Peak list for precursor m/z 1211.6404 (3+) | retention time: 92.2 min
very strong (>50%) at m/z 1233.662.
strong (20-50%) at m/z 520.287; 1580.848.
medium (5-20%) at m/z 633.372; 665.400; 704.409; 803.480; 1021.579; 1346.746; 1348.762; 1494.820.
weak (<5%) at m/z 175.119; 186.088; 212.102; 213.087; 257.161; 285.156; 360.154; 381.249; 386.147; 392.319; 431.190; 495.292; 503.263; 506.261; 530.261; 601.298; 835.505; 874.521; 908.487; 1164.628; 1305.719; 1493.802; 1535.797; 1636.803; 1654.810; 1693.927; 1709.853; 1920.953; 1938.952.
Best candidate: no confident match
Measured neutral mass: 3631.899 Da

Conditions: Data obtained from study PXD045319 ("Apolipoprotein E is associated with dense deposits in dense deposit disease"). Material from Homo sapiens was analysed. Protein digestion was performed with trypsin.